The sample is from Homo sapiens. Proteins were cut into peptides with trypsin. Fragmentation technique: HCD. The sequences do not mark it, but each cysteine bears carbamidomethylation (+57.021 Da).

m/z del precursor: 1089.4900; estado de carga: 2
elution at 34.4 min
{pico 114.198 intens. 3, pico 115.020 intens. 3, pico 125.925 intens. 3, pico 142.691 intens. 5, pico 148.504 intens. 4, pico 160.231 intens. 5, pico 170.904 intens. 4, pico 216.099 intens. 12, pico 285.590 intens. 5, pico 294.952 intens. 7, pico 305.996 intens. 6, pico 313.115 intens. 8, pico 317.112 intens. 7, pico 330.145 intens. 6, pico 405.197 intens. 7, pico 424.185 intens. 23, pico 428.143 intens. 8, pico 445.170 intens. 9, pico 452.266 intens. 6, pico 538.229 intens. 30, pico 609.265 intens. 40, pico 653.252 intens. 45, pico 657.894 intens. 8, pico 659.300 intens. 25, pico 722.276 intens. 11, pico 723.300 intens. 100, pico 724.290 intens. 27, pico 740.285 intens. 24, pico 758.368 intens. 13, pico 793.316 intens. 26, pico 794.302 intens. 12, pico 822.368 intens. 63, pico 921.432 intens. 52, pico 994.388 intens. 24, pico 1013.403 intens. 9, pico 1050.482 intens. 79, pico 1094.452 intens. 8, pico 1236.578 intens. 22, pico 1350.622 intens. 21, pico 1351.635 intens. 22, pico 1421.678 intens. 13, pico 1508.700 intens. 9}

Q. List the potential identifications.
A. QPSQNDSANSVEVVNGM[Oxidation]EEK
Match confidence: very strong

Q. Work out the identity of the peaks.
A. internal SQ 216.10; internal NDS 317.11; internal SQN 330.15; y_3 405.20; b_4-17 424.19; internal SQND 445.17; b_5-17 538.23; y_5 609.27; b_6-17 653.25; y_6-64 659.30; y_6 723.30; b_7-17 740.29; y_7-64 758.37; y_7 822.37; y_8 921.43; y_9 1050.48; y_11 1236.58; y_12 1350.62; y_12 isotope 1351.64; y_13 1421.68; y_14 1508.70

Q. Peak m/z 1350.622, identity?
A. The signal at m/z 1350.622 is annotated y_12: the last 12 residues (NSVEVVNGMEEK), charge 1+.